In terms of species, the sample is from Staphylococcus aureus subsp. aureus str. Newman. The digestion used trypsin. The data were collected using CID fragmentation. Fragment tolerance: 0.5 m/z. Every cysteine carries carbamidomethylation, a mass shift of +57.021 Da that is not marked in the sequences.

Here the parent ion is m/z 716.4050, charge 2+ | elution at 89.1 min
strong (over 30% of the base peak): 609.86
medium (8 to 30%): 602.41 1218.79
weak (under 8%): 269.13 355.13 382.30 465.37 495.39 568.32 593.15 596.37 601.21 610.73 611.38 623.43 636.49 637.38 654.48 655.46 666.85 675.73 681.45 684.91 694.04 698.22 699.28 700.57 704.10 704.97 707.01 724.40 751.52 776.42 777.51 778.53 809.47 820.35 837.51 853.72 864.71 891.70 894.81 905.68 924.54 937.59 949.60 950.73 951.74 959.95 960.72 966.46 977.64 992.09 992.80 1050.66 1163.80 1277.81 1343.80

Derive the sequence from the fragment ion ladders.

The precursor appears at m/z 716.4050 with charge 2+; its neutral mass is 1430.795 Da.

y fragments, read from the C-terminus, starting with one water and one proton (19.018):
y(n) 495.39: +476.37 = an unresolved gap
y(n) 623.43: +128.04 = K/Q
y(n) 751.52: +128.09 = K/Q
y(n) 864.71: +113.19 = L/I
y(n) 992.80: +128.09 = K/Q
y(n) 1218.79: +225.99 = possibly E + P, or L/I + L/I
Final y -> MH+: 213.01 = possibly G + R, or N + V

b ions, from the N-terminus, starting at a proton (1.007):
b(n) 681.45: +680.44 = an unresolved gap
b(n) 937.59: +256.14 = a gap consistent with K/Q + K/Q
b(n) 1050.66: +113.07 = L/I
b(n) 1163.80: +113.14 = L/I
b(n) 1277.81: +114.01 = N
(MH+ - H2O) less the final b ion: 135.98 = an unresolved gap

Partial sequence: <gap 213.01><gap 225.99>(K/Q)L(K/Q)(K/Q)LLN<gap 135.98>. L = Leu or Ile.

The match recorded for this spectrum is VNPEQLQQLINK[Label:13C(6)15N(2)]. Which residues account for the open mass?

Gap 213.01 -> VN (213.111)
Gap 225.99 -> PE (226.095)
Gap 135.98 -> K[Label:13C(6)15N(2)] (136.109)
Peptide mass: 1430.797 Da (calculated).

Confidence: 99%
Marked peaks: y4 at 495.39, y10²⁺ at 609.86, y5 at 623.43, b6 at 681.45, y6 at 751.52, y7 at 864.71, b8 at 937.59, y8 at 992.80, b9 at 1050.66, b10 at 1163.80, y10 at 1218.79, b11 at 1277.81